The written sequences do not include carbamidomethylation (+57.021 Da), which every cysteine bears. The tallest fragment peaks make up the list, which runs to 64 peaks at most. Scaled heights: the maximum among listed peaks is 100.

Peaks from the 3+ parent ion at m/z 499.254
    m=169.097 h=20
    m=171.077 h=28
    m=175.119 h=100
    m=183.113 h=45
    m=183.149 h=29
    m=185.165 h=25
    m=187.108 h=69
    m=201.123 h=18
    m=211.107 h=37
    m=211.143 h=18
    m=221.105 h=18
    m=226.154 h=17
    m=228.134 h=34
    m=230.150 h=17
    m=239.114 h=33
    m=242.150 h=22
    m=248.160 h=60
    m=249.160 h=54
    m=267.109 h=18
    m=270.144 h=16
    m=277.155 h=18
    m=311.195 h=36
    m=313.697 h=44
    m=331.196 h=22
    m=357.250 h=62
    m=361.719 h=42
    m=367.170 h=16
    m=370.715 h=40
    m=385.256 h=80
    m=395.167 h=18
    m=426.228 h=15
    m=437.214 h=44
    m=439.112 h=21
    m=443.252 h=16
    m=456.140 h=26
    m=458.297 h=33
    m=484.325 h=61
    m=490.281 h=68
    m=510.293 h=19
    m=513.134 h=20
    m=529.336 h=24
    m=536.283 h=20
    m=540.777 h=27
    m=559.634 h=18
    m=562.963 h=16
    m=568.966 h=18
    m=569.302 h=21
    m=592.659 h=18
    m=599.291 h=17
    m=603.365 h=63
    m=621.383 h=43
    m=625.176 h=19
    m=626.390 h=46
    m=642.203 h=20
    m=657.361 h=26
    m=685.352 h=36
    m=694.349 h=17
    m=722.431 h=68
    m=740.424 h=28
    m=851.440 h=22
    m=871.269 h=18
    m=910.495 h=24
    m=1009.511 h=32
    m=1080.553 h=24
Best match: LNSTAGTGHFYVTK - 99%
Calculated monoisotopic mass: 1494.7467 Da
Protein: Large ribosomal subunit protein bL33 (rpmG, Q5LP83)
Taxon: Ruegeria pomeroyi
Order taken from the database: L1-N2, S3-T4, G6-T7, G8-H9, Y11-V12, T13-K14
Peak assignments: b2-NH3+ (211.107), b2+ (228.134), y2-H2O+ (230.150), y2+ (248.160), y7++ (426.228), y4+ (510.293), y10++ (540.777), y5+ (657.361), y7+ (851.440), y9+ (1009.511), y10+ (1080.553)
Likely co-fragmented peptide: GAILVEPKPQEPSK (3+, m/z 498.28): b3+ (242.150), y3+ (331.196), y6+ (685.352), y8+ (910.495)

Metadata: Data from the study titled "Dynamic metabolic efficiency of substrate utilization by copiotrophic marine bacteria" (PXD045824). Organisms in this study: Alteromonas macleodii and Ruegeria pomeroyi DSS-3. Protein digestion was performed with trypsin. Analysis was carried out on Orbitrap Fusion.